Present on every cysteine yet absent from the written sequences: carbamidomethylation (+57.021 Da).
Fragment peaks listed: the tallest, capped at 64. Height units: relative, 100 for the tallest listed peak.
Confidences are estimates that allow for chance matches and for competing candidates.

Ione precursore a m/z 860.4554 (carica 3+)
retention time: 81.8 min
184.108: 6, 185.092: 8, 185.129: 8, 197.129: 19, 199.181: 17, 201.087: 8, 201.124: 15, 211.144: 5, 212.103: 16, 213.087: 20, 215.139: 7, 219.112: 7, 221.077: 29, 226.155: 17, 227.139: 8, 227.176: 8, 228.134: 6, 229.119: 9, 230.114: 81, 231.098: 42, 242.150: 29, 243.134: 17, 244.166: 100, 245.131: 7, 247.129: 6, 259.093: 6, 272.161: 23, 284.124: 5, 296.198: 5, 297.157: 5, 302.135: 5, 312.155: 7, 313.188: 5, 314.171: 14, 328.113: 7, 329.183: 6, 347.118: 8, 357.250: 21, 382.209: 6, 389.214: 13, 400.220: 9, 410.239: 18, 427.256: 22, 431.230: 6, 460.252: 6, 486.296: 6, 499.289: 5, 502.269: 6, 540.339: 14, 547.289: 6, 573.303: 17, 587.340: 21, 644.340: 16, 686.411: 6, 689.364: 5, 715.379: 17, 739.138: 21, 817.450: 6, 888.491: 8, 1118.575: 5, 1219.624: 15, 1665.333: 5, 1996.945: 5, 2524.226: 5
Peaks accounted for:
y2 244.166
y3 357.250
y4 486.296
y5 587.340
y6 686.411
y7 817.450
y8 888.491
y10 1118.575
y11 1219.624
b3 272.161
b4 400.220
b5 547.289
b7 689.364
y2-H2O 226.155
y2-NH3 227.139
b4-H2O 382.209
internal AAS-H2O 212.103
internal VAG 228.134
internal AAS 230.114
internal AGL 242.150
internal TEA-H2O 284.124
internal TEA 302.135
internal ALQ 313.188
internal AASV 329.183
Hits:
#1 SALQFAASVAGLMITTEAMVTELPK, probability 0.98
Monoisotopic mass: 2578.3386 Da | Error: +2.2 ppm | Share of listed intensity explained: 47% | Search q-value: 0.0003 | Organism: Vibrio anguillarum | Measured neutral mass: 2578.344 Da

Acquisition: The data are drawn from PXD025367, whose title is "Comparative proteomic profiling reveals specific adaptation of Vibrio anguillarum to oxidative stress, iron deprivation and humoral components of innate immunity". Organism of origin: Vibrio anguillarum. Peptides were generated by digestion with trypsin. Fragmentation was carried out by HCD, with Q Exactive as the instrument.